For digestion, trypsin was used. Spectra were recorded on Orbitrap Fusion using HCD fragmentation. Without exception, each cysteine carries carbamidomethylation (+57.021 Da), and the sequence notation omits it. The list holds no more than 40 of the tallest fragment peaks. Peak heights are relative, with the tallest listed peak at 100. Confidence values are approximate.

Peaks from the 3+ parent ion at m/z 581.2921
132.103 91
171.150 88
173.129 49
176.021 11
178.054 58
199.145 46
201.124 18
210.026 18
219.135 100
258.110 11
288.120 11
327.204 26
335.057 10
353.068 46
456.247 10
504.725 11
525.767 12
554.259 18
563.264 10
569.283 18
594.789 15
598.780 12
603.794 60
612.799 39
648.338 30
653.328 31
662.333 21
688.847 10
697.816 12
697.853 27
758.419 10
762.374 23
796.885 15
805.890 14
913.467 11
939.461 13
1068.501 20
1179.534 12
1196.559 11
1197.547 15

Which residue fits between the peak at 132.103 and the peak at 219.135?
The gap equals 87.032 and corresponds to serine (S), which has a residue mass of 87.032.

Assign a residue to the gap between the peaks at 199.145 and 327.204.
Delta = 128.059; match: glutamine (Q) (residue mass 128.059).

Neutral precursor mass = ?
The neutral mass is 1740.854 Da, from (m/z − 1.00728) × 3.

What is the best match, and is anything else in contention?
VVQEEKAEHSSVAESI [99%]

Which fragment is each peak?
[(132.103, "y1"), (219.135, "y2"), (199.145, "b2"), (327.204, "b3"), (456.247, "b4"), (913.467, "b8"), (525.767, "b9(2+)"), (569.283, "b10(2+)"), (612.799, "b11(2+)"), (662.333, "b12(2+)"), (697.853, "b13(2+)"), (762.374, "b14(2+)"), (805.890, "b15(2+)"), (201.124, "y2-H2O"), (603.794, "b11-H2O(2+)"), (653.328, "b12-H2O(2+)"), (688.847, "b13-H2O(2+)"), (796.885, "b15-H2O(2+)"), (171.150, "a2"), (258.110, "int(QE)"), (288.120, "int(AES)")]

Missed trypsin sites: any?
Yes, 1; the enzyme did not cut after K6.

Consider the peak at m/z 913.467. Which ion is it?
m/z 913.467 = b8; the first 8 residues (VVQEEKAE), charge 1+.